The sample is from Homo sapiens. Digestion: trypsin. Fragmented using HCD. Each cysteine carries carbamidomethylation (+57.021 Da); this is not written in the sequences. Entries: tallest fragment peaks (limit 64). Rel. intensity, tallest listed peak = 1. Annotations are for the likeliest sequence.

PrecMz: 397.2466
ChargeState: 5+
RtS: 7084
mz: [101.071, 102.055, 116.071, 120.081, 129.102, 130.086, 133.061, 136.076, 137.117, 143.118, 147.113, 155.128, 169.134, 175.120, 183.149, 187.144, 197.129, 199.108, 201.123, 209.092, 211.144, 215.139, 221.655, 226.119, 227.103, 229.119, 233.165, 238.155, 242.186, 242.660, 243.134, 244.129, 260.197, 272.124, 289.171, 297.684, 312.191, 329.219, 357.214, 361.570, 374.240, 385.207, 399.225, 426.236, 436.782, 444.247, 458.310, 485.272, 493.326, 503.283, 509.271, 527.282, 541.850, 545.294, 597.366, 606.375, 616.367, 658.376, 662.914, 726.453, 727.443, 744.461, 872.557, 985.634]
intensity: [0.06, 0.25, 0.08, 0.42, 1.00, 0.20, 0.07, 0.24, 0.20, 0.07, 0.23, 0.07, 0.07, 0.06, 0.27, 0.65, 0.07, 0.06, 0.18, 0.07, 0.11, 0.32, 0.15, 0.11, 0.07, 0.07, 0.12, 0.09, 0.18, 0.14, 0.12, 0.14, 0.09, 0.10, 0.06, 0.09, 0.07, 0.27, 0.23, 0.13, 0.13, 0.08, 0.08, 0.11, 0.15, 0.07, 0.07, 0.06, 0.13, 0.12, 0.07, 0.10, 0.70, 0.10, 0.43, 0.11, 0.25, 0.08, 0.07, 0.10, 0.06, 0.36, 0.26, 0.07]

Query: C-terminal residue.
That is lysine (K).

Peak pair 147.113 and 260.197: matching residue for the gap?
The residue matching the gap of 113.084 is leucine or isoleucine (L/I), residue mass 113.084.

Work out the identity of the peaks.
147.11: y1 +K, 260.20: y2 +L, 374.24: y3 +N, 503.28: y4 +E, 616.37: y5 +L, 744.46: y6 +K, 872.56: y7 +K, 436.78: y7^2, 985.63: y8 +L, 493.33: y8^2, 329.22: y8^3, 541.85: y9^2 +P, 361.57: y9^3, 606.38: y10^2 +E, 662.91: y11^2 +I, 242.19: b2 +IK, 357.21: b3 +D, 658.38: b6 +LST, 129.10: y1-H2O, 130.09: y1-NH3, 485.27: y4-H2O, 726.45: y6-H2O, 597.37: y10-H2O^2, 183.15: internal PL-CO, 187.14: internal TI-CO, 197.13: internal TI-H2O, 199.11: internal EP-CO, 201.12: internal LS, 209.09: internal EP-H2O, 211.14: internal PL, 215.14: internal TI, 227.10: internal EP, 229.12: internal DL, 243.13: internal IE, 244.13: internal KD, 444.25: internal KDLS, 102.06: imm(E)

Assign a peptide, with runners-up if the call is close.
IKDLSTIEPLKKLENLK [0.98]

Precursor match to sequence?
A theoretical m/z of 397.2437 puts the error at +7.2 ppm.

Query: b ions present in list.
b2, b3 and b6.